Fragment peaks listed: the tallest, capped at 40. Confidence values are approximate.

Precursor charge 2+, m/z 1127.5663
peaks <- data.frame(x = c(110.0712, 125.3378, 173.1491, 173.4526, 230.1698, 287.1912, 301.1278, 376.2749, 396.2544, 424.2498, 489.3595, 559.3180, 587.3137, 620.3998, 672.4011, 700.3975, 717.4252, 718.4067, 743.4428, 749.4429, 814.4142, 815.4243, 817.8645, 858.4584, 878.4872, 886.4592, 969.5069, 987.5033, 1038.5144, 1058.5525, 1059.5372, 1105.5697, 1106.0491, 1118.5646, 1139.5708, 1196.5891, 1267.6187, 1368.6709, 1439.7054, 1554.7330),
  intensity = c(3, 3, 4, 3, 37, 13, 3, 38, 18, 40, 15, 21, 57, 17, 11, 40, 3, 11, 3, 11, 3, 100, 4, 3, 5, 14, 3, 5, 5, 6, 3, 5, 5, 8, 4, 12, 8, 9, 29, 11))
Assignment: (+229.16)-GHYLN(+0.98)ATAGTC(+57.02)EEMIK(+229.16)
How sure: 0.50
Runners-up: (+229.16)-GHYLN(+0.98)ATAGTC(+57.02)EEMLK(+229.16) - 0.50
Observed mass: 2253.118 Da
Fragment assignments under the best match: 110.0712 imm. H; 230.1698 intact tag; 287.1912 b(1); 301.1278 internal-HY; 376.2749 y(1); 396.2544 a(2); 424.2498 b(2); 489.3595 y(2); 559.3180 a(3); 587.3137 b(3); 620.3998 y(3); 672.4011 a(4); 700.3975 b(4); 749.4429 y(4); 815.4243 b(5); 817.8645 b(13)^2+; 878.4872 y(5); 886.4592 b(6); 969.5069 b(7)-18; 987.5033 b(7); 1038.5144 y(6); 1058.5525 b(8); 1118.5646 precursor-18^2+; 1139.5708 y(7); 1196.5891 y(8); 1267.6187 y(9); 1368.6709 y(10); 1439.7054 y(11); 1554.7330 y(12)

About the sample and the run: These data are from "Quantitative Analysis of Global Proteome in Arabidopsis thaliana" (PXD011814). The sample was obtained from Arabidopsis thaliana. Experimental condition: material: seedling. Proteolytic enzyme: trypsin. The mass spectrometer used was Q Exactive, with HCD as the fragmentation method.